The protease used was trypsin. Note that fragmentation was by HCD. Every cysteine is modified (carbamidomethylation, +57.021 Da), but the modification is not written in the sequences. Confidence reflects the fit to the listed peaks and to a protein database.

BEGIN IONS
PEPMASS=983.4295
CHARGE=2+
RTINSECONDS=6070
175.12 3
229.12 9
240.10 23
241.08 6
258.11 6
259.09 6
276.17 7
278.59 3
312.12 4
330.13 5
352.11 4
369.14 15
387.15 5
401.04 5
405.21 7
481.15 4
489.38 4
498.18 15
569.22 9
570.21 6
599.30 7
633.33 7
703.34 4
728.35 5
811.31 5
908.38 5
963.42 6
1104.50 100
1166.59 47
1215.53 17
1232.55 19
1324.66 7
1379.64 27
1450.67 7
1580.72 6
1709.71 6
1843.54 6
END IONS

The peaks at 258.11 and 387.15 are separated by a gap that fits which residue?
A difference of 129.04 is observed; it matches glutamate (E), residue mass 129.04.

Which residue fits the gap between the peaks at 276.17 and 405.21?
The separation is 129.04, consistent with glutamate (E) at residue mass 129.04.

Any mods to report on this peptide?
The answer is no.

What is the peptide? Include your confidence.
EQEEAFQPVCDLDETR (0.99)

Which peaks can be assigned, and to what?
175.12 y1, 229.12 DL internal, 240.10 b2-H2O, 241.08 b2-NH3, 258.11 b2, 259.09 EE internal, 276.17 y2, 312.12 EEA-H2O internal, 330.13 EEA internal, 369.14 b3-H2O, 387.15 b3, 405.21 y3, 498.18 b4-H2O, 569.22 b5-H2O, 570.21 b5-NH3, 633.33 y5, 908.38 y7, 1104.50 y9, 1215.53 y10-NH3, 1232.55 y10, 1379.64 y11, 1450.67 y12

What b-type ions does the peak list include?
b2 and b3.

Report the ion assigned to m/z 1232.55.
m/z 1232.55 is labelled y10, which refers to the last 10 residues (QPVCDLDETR), charge 1+.

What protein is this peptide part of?
Uncharacterized protein (Bd3558, Q6MHI4, Bdellovibrio bacteriovorus), residues 177 to 192.

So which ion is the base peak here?
m/z 1104.50: y9, the last 9 residues (PVCDLDETR), charge 1+.